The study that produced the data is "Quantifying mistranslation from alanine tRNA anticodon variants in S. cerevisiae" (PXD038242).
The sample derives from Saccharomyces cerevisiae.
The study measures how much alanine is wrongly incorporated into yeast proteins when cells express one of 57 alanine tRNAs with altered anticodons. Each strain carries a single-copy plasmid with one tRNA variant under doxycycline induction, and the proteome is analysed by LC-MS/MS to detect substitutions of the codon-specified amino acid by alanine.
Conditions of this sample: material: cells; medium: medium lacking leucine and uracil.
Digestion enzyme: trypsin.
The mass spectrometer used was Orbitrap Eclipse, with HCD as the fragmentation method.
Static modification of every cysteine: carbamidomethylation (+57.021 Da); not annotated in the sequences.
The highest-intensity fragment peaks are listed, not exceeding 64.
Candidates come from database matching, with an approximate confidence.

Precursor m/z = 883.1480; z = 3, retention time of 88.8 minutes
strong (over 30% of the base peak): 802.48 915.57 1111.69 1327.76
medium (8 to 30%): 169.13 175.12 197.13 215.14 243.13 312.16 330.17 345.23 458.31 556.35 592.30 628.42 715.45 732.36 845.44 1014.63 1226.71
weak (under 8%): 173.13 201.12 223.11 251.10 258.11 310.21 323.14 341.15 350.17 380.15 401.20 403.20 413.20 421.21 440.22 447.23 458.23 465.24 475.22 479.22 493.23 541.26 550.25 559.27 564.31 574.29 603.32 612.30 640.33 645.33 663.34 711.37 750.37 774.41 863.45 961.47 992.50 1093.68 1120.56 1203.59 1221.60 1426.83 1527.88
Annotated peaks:
  175.12 y1
  345.23 y2
  458.31 y3
  628.42 y4
  715.45 y5
  802.48 y6
  915.57 y7
  1014.63 y8
  1111.69 y9
  556.35 y9++
  1226.71 y10
  1327.76 y11
  1426.83 y12
  1527.88 y13
  243.13 b2
  330.17 b3
  493.23 b4
  592.30 b5
  663.34 b6
  750.37 b7
  863.45 b8
  992.50 b9
  1120.56 b10
  1221.60 b11
  1093.68 y9-H2O
  312.16 b3-H2O
  475.22 b4-H2O
  574.29 b5-H2O
  645.33 b6-H2O
  732.36 b7-H2O
  845.44 b8-H2O
  1203.59 b11-H2O
  215.14 a2
  465.24 a4
  564.31 a5
  169.13 internal PV-CO
  173.13 internal SI-CO
  197.13 internal PV
  201.12 internal SI
  223.11 internal SY-CO
  251.10 internal SY
  258.11 internal EQ
  310.21 internal PVL
  350.17 internal SYV
  380.15 internal ESY
  401.20 internal ASIE
  413.20 internal VTDP
  421.21 internal SYVA
  458.23 internal SIEQ
  479.22 internal ESYV
Peptide matches:
- LESYVASIEQTVTDPVLSSK[Acetyl]LK[Acetyl]R	good
Modified residues: acetylation on K20 and acetylation on K22; Elemental formula: C117H195N29O40; Monoisotopic mass: 2646.4116 Da; Mass error: +4.0 ppm; Precursor neutral mass: 2646.422 Da; Residues whose order the peaks leave open: L1-E2